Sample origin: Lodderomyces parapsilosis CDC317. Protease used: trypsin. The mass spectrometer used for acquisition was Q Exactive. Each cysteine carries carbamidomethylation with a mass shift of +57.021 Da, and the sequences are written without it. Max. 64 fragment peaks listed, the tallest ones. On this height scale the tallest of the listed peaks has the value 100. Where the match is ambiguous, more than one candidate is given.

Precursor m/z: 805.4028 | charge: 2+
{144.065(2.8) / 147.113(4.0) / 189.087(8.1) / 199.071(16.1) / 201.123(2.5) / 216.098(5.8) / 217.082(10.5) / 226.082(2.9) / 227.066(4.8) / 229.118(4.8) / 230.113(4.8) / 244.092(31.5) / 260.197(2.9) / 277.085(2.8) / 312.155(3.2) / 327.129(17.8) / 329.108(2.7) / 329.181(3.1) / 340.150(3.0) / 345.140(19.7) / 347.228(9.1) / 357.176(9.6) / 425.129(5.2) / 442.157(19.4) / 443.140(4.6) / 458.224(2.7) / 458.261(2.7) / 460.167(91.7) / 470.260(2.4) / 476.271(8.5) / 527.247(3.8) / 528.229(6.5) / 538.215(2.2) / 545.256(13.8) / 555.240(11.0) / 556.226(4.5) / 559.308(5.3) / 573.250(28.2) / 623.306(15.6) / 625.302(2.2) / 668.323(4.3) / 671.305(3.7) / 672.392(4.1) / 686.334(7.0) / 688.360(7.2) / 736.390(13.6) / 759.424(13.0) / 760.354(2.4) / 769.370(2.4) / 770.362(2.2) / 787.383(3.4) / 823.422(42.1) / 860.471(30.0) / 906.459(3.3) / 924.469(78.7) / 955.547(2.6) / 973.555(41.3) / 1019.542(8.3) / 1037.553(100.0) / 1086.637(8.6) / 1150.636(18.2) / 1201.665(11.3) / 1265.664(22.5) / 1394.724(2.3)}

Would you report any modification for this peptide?
Yes, specifically oxidation on M10.

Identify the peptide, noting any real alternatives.
- DTQDILTSLM(+15.99)ESLK 0.99

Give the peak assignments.
147.113,y1
189.087,a2
199.071,b2-H2O
201.123,int(SL)
216.098,int(QD-CO)
217.082,b2
229.118,int(DI)
230.113,int(TQ)
244.092,int(QD)
260.197,y2
277.085,int(M(+15.99)E)
327.129,b3-H2O
345.140,b3
347.228,y3
357.176,int(QDI)
442.157,b4-H2O
443.140,b4-NH3
458.224,int(TQDI)
458.261,y4-H2O
460.167,b4
470.260,int(QDIL)
476.271,y4
545.256,a5
555.240,b5-H2O
556.226,b5-NH3
559.308,y5-CH4SO
573.250,b5
623.306,y5
668.323,b6-H2O
672.392,y6-CH4SO
686.334,b6
688.360,y12-H2O 2+
736.390,y6
759.424,y7-CH4SO
769.370,b7-H2O
770.362,b7-NH3
787.383,b7
823.422,y7
860.471,y8-CH4SO
906.459,y8-H2O
924.469,y8
973.555,y9-CH4SO
1019.542,y9-H2O
1037.553,y9
1086.637,y10-CH4SO
1150.636,y10
1201.665,y11-CH4SO
1265.664,y11

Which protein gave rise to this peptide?
Opaque-phase-specific protein OP4 (CPAR2_500500, G8BHA0, Candida parapsilosis), residues 194 to 207.

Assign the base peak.
Assignment for m/z 1037.553: y9, i.e. the last 9 residues (LTSLMESLK), charge 1+.

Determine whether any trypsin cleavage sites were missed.
It has none.